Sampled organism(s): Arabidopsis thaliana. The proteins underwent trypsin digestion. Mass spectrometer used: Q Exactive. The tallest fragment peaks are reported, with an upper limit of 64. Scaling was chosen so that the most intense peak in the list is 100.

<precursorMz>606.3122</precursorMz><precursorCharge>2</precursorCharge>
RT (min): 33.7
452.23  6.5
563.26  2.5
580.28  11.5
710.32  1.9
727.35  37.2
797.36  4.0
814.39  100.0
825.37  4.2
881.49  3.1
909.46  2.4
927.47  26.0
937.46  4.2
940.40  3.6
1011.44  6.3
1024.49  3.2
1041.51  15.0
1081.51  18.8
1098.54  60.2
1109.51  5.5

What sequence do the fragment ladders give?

The precursor, m/z 606.3122 with charge state 2+, has neutral mass 1210.610 Da.

y ladder as read from the C-terminus, with water plus a proton (19.018) as the base:
y? 580.28: +561.26 = a gap, not read here
y? 727.35: +147.07 = F
y? 814.39: +87.04 = S
y? 927.47: +113.08 = L/I
y? 1041.51: +114.04 = N
y? 1098.54: +57.03 = G
From the last y ion to the whole peptide (MH+): 113.08 = L/I

So far the sequence reads LGNLSF<gap 561.26>, with masses in place of the unread parts. I and L are not distinguished.

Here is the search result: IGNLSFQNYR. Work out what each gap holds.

The gap of 561.26 is QNYR, calculated 561.266.
Calculated mass 1210.609 Da; observed 1210.610 Da.

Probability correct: 0.99
Peak identities:
814.39 → y6
1098.54 → y9
727.35 → y5
927.47 → y7
1081.51 → y9-NH3
1041.51 → y8
580.28 → y4
797.36 → y6-NH3
1024.49 → y8-NH3
563.26 → y4-NH3
909.46 → y7-H2O
710.32 → y5-NH3